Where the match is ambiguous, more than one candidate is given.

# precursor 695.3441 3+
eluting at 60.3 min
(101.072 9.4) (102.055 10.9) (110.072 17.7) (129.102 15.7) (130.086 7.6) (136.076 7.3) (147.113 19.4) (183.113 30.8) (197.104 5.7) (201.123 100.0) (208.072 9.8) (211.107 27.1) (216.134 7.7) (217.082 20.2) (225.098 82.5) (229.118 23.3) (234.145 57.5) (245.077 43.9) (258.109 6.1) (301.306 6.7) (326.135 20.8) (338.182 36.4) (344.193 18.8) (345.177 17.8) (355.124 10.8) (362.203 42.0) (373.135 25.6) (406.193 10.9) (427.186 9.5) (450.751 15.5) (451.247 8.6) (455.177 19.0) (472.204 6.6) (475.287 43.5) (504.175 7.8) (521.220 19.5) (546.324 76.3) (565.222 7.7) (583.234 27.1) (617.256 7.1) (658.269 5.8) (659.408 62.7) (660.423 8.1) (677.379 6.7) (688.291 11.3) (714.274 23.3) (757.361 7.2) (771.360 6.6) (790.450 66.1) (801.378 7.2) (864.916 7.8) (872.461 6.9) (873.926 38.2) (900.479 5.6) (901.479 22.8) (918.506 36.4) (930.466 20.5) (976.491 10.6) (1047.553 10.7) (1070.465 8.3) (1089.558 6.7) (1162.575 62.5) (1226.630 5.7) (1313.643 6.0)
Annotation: y1 = 147.113; y2 = 234.145; y4 = 406.193; y5 = 521.220; y7 = 771.360; y10 = 1070.465; y15++ = 873.926; y16++ = 930.466; b2 = 225.098; b3 = 338.182; y1-H2O = 129.102; y1-NH3 = 130.086; y2-H2O = 216.134; y15-H2O++ = 864.916; a2 = 197.104; internal-PYRFL = 677.379; immonium H = 110.072; immonium Y = 136.076
Top candidate: SHLPYRFLPSDLHN[+0.9840]GDSK (confident)
Elemental formula: C93H138N26O29 | Calculated mass: 2083.0123 Da | Matched intensity: 27% | Bonds covered: 8 of 17

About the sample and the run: The sample under study is from Mus musculus. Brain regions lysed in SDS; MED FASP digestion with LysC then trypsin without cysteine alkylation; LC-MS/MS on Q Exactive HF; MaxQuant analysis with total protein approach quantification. Conditions of this sample: strain: C57BL/10J; extract: SDS lysate, MED FASP LysC and trypsin digest. The digest was prepared with trypsin. The mass spectrometer used was Q Exactive HF, with HCD as the fragmentation method.